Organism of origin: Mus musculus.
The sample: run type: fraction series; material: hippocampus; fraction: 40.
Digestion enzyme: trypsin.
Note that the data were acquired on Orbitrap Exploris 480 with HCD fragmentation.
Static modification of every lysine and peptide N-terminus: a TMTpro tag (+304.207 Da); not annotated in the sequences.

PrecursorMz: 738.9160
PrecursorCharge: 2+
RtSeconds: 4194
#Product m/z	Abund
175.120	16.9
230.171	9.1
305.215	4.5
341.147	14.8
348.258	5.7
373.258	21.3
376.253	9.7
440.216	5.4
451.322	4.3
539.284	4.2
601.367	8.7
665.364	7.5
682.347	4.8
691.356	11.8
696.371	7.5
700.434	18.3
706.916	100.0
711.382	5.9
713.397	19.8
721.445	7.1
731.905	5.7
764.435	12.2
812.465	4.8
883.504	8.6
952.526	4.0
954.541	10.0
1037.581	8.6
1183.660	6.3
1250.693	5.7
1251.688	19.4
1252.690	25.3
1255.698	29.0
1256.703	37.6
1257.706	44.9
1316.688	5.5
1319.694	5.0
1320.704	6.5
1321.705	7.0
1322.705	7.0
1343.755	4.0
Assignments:
175.120	y1
305.215	cleaved tag
341.147	PQD internal
348.258	a1
373.258	y3
376.253	b1
440.216	VPQD internal
539.284	PQDVV internal
601.367	b4-CH4SO
665.364	b4
696.371	y6-NH3
700.434	b5-CH4SO
706.916	precursor-CH4SO++
713.397	y6
764.435	b5
812.465	y7
883.504	y8
954.541	y9
1037.581	y10-CH4SO
Proposed peptide: AM[Oxidation]AAVPQDVVR
Reliability: 99%
Molecular formula: C57[13C]7H110N16[15N]2O19S
Theoretical neutral mass: 1475.8091 Da
Precursor mass error: +5.7 ppm
Share of listed intensity explained: 53%
Bond coverage: 7 of 10
Species: Mus musculus
Measured neutral mass: 1475.817 Da